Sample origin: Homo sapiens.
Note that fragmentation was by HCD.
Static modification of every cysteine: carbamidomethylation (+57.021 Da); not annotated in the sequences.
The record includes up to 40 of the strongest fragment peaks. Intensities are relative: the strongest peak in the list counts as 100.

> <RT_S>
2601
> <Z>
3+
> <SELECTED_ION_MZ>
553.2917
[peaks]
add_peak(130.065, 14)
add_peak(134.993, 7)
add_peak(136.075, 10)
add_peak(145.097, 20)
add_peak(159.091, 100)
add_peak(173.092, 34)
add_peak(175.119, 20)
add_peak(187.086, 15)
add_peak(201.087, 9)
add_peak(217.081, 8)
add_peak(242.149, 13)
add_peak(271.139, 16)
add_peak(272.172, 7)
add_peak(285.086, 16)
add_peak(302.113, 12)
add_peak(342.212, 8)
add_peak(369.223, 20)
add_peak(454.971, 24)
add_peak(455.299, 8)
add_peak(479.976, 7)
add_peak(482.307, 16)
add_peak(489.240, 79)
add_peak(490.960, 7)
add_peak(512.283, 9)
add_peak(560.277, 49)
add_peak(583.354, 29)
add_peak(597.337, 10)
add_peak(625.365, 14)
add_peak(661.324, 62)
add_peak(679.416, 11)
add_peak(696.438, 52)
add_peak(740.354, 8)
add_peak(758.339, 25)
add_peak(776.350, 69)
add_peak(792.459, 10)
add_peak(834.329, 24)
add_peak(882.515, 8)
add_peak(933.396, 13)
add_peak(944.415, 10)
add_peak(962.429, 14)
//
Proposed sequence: IVQLQLWDTAGQER selected as M+1
Chance of being right: 40%
Other possibilities: IVQLQ[Deamidated]LWDTAGQER - 25%; IVQ[Deamidated]LQLWDTAGQER - 20%
From protein: Ras-related protein Rab-41 (RAB41, Q5JT25) | Species: Homo sapiens | Precursor neutral mass: 1656.853 Da (M+1 peak)
Annotation (top candidate):
int. TA-CO: 145.10
immonium W: 159.09
int. TA: 173.09
y1: 175.12
int. DT: 217.08
int. QL: 242.15
int. WD: 302.11
y4: 489.24
y5: 560.28
y6: 661.32
y7-H2O: 758.34
y7: 776.35
y8-H2O: 944.42
y8: 962.43